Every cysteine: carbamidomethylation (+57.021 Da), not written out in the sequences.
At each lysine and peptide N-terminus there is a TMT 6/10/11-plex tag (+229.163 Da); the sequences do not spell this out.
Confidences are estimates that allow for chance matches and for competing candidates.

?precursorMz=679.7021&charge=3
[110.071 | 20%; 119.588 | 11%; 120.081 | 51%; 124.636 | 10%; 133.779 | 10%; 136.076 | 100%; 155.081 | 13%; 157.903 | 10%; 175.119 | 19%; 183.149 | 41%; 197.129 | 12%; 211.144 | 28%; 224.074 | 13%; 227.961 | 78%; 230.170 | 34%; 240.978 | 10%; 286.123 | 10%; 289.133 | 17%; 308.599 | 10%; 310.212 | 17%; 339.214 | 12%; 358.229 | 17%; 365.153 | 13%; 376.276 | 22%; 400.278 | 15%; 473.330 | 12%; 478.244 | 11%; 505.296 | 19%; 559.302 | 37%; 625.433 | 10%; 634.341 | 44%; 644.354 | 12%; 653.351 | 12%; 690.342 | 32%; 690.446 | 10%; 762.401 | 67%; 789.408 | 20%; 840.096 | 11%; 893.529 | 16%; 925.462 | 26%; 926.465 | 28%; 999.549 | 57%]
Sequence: QFEQYLPLVMGPVMR (confidence 0.99)
Mods: only the fixed ones
Elemental formula: C91[13C]4H150N21[15N]O23S2
Error: +2.7 ppm
Protein match: FI07923p (Karybeta3, Q9VN44)
Protein's organism: Drosophila melanogaster
Precursor neutral mass: 2036.084 Da
Order not fixed by the main ion series: P7-L8, G11-M14
What each peak is: y1 +R 175.119; y5 559.302; y6 +M 690.342; y7 +V 789.408; y9 +PL 999.549; b1 +Q 358.229; b2 +F 505.296; b3 +E 634.341; b4 +Q 762.401; b5 +Y 925.462; y2-17 289.133; internal-GP 155.081; internal-LP-28 183.149; internal-PV 197.129; internal-LP 211.144; internal-MGP 286.123; internal-PLV 310.212; F immonium 120.081; Y immonium 136.076; tag ion 230.170; b5+i 926.465

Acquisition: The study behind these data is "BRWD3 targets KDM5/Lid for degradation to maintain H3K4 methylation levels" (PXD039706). Sample species: Drosophila melanogaster. Sample details: material: embryos; time: 18-24 h after egg laying; extract: anti-HA immunoprecipitation; mixed conditions: BRWD3-HA IP and Oregon-R control IP, 3 replicates each. Protease used: trypsin. Acquisition: HCD on Orbitrap Fusion.